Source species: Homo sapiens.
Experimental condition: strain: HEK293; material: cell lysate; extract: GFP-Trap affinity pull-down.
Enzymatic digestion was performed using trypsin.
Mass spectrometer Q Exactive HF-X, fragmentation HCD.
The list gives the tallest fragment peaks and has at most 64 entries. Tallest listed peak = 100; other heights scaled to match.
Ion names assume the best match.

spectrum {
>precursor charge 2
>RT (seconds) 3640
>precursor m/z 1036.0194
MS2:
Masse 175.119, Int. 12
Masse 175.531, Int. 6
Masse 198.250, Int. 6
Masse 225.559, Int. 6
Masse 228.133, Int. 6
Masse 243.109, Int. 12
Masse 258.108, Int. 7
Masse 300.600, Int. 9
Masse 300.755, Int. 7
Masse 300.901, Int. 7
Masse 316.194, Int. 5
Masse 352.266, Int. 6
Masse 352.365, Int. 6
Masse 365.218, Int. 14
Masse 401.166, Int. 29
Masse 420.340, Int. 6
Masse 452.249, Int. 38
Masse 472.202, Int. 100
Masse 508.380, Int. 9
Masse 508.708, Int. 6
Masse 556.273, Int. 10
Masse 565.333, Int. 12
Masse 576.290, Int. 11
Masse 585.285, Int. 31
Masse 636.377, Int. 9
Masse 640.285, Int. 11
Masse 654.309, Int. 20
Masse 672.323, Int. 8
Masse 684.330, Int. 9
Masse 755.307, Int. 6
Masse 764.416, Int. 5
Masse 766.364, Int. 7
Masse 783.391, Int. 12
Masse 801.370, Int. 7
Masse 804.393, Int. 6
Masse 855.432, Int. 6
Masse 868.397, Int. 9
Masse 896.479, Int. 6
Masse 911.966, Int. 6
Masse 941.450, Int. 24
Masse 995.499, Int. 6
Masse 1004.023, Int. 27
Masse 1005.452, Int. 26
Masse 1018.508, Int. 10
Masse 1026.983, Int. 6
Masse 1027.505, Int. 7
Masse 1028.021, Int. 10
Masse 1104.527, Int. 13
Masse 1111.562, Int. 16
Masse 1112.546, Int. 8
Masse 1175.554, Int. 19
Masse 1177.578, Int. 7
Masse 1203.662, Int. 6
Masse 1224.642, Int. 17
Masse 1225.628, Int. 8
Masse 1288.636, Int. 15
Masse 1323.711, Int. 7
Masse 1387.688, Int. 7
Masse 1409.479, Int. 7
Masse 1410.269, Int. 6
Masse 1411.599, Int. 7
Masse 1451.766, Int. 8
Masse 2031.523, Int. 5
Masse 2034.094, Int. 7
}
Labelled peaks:
| m/z | ion |
|---|---|
| 175.119 | y1 |
| 640.285 | y5 |
| 755.307 | y6 |
| 868.397 | y7 |
| 1005.452 | y8 |
| 1104.527 | y9 |
| 1175.554 | y10 |
| 1288.636 | y11 |
| 1387.688 | y12 |
| 556.273 | b5 |
| 684.330 | b6 |
| 783.391 | b7 |
| 896.479 | b8 |
| 1203.662 | b11 |
| 576.290 | y5-CH4SO |
| 804.393 | y7-CH4SO |
| 941.450 | y8-CH4SO |
| 1111.562 | y10-CH4SO |
| 1224.642 | y11-CH4SO |
| 1323.711 | y12-CH4SO |
| 1451.766 | y13-CH4SO |
| 766.364 | b7-NH3 |
| 1004.023 | prec-CH4SO++ |
| 1027.505 | prec-NH3++ |
Suggested sequence: ALNQEQVIAVHIDNGFM(ox)R
Confidence: secure, 99%
Modified residues: oxidation on M17 | Formula: C89H143N27O28S | Mass error: -3.6 ppm | Intensity explained: 38% | Bond coverage: 10 of 17 | Observed mass: 2070.024 Da | Order taken from the database: A1-E5, N14-M17